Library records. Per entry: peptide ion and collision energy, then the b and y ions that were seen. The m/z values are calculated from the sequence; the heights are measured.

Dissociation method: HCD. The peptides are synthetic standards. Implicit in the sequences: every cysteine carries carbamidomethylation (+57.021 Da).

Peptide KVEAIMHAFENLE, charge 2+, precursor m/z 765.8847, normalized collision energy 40
148.060=411 (y(1))
228.171=235 (b(2))
261.145=323 (y(2))
357.213=118 (b(3))
375.187=29 (y(3))
405.221=999 (b(7)++)
428.250=147 (b(4))
440.739=529 (b(8)++)
514.273=118 (b(9)++)
541.334=206 (b(5))
578.795=147 (b(10)++)
635.816=88 (b(11)++)
672.375=558 (b(6))
809.434=206 (b(7))
859.394=59 (y(7))
880.471=176 (b(8))
1027.539=88 (b(9))
1156.582=59 (b(10))
1270.625=59 (b(11))

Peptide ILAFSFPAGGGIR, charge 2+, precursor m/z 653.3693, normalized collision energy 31
175.119=40 (y(1))
227.175=549 (b(2))
298.213=300 (b(3))
314.182=70 (y(7)++)
387.716=40 (y(8)++)
445.281=20 (b(4))
459.267=40 (y(5))
530.305=40 (y(6))
532.313=30 (b(5))
627.357=999 (y(7))
679.381=10 (b(6))
774.426=310 (y(8))
861.458=569 (y(9))
1008.526=370 (y(10))
1079.563=609 (y(11))
1192.647=40 (y(12))

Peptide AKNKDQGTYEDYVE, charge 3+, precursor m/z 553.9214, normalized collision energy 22
148.060=749 (y(1))
200.139=20 (b(2))
247.129=160 (y(2))
568.273=30 (b(10)++)
625.786=380 (b(11)++)
707.318=999 (b(12)++)
756.852=759 (b(13)++)
843.432=10 (b(8))

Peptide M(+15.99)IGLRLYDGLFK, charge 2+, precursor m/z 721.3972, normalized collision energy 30
147.113=619 (y(1))
261.127=50 (b(2))
294.181=999 (y(2))
318.148=30 (b(3))
407.265=50 (y(3))
464.287=889 (y(4))
518.268=110 (b(9)++)
574.810=40 (b(10)++)
579.314=50 (y(5))
591.338=30 (y(10)++)
647.880=30 (y(11)++)
742.377=40 (y(6))
855.461=30 (y(7))
863.481=40 (b(7))
978.508=559 (b(8))
1035.529=310 (b(9))
1148.613=839 (b(10))
1181.668=150 (y(10))
1295.682=360 (b(11))